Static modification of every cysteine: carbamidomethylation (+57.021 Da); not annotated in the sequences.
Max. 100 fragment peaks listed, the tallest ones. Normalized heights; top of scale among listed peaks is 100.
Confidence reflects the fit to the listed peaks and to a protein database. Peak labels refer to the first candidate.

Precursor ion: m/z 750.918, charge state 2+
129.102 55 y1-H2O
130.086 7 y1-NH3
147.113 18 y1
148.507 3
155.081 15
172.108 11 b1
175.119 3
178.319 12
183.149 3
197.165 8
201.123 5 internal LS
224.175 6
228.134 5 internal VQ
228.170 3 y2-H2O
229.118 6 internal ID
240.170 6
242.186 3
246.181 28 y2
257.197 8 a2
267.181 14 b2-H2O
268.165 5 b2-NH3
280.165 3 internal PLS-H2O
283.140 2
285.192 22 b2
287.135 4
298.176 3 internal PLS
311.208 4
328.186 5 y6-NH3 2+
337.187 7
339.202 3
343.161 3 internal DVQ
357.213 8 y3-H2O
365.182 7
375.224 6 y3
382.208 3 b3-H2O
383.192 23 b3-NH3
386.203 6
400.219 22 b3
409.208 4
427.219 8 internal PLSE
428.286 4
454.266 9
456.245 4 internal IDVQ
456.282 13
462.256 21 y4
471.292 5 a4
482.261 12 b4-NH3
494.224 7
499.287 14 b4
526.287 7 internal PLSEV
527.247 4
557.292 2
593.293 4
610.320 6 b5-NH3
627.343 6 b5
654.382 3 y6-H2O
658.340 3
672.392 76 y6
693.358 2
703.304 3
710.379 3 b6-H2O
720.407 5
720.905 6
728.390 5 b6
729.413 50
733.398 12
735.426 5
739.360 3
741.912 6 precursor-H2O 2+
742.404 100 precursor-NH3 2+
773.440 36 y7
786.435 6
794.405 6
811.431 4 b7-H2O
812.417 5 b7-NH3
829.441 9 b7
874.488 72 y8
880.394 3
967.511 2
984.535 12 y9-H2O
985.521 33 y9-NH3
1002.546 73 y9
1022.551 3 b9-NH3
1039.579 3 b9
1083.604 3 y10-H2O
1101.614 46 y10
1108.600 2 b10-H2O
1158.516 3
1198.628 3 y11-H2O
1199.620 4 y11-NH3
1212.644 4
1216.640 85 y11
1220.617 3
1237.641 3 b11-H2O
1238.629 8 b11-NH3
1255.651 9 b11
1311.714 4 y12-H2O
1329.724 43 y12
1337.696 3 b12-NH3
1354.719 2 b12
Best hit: [+43.0058]-KIDVQTTPLSEVK [90%]
Modified residues: carbamylation on the N-terminus | Formula: C65H113N17O23 | Intensity explained: 80% | Bond coverage: 11 of 12 | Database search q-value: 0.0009 | Precursor neutral mass: 1499.821 Da | Order not shown by the fragments: P8-L9

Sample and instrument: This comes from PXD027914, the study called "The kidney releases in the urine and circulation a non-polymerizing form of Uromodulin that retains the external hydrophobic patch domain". Recorded for this sample: organism: Homo sapiens; method: Orbitrap Fusion Lumos, trypsin digest, EThcD. The digest was prepared with trypsin. Ions fragmented via HCD.